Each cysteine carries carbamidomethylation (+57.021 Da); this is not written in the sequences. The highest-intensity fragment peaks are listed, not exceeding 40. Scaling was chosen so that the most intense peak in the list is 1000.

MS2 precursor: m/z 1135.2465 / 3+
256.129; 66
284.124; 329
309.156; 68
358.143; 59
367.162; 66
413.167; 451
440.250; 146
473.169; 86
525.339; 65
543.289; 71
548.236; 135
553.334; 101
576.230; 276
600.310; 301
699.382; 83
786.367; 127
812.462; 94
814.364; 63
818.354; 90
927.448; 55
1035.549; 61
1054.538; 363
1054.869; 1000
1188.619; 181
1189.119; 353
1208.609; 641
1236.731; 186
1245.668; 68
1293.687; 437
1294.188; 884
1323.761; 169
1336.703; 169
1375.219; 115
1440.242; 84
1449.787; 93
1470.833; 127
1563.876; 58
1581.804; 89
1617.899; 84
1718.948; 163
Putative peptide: ELPGEEYPLPMEDVLELLKPLSNVCSLYR
Posterior probability: 0.60
Not ruled out: something else 0.40
Assigned peaks:
internal PGE: 284.12
internal PME: 358.14
internal PGEE: 413.17
internal PMED: 473.17
internal PGEEY: 576.23
b7: 818.35
y27+++: 1054.54
y27+++ M+1: 1054.87
y20++: 1188.62
y20++ M+1: 1189.12
y10: 1208.61
y22++: 1293.69
y22++ M+1: 1294.19
y11: 1336.70
y23++: 1375.22
y12: 1449.79

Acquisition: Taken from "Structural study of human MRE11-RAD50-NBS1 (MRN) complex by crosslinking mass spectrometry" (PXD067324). The sample analysed here came from Homo sapiens. The sample: material: purified recombinant MRN complex with ATM and DNA; strain: Expi293F (expression host); treatment: BS3 crosslinking with 80 bp dsDNA, ATP and ATM; extract: in-gel trypsin digest. Digestion protease: trypsin. The peptides were measured on Orbitrap Exploris 480. Peaks come from MaxQuant's processed lists, in which most multiply charged fragments are given as 1+.